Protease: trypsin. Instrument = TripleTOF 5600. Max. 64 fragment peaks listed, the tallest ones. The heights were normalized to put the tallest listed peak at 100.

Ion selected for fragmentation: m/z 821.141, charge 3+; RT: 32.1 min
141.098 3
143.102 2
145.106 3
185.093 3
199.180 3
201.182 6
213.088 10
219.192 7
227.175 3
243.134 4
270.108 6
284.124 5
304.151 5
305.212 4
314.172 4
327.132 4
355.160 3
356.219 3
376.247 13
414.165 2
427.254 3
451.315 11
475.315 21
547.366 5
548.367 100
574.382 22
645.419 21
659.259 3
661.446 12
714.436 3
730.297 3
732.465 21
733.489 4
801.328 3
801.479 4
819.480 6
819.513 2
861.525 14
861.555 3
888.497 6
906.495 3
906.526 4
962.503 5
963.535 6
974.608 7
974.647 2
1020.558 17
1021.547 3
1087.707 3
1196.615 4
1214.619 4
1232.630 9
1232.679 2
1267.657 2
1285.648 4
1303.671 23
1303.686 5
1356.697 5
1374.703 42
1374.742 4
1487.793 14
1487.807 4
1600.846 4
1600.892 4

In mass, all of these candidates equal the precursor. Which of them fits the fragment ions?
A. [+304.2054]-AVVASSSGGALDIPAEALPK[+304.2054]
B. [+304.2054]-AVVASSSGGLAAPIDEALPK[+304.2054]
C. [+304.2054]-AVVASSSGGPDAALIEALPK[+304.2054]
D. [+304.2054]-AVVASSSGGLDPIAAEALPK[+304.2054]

C, peptide [+304.2054]-AVVASSSGGPDAALIEALPK[+304.2054].

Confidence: almost certain, 99%
Peak annotations: 548.367 y2, 1374.703 b13, 574.382 b3, 645.419 b4, 732.465 b5, 475.315 b2, 1020.558 b9, 861.525 y5, 376.247 b1, 661.446 y3, 451.315 y1, 213.088 PD internal, 1232.630 b11, 974.608 y6, 270.108 GPD internal, 819.480 b6, 888.497 b7-H2O, 963.535 b8, 284.124 PDA internal, 1303.686 b12, 1356.697 b13-H2O, 305.212 tag ion, 1285.648 b12-H2O, 314.172 IEA internal, 1487.807 b14, 906.526 b7, 1600.892 b15, 1214.619 b11-H2O, 801.479 b6-H2O, 243.134 IE internal, 427.254 ALIE internal, 199.180 LI-CO internal, 227.175 LI internal, 355.160 PDAA internal, 185.093 PD-CO internal, 1087.707 y7, 714.436 b5-H2O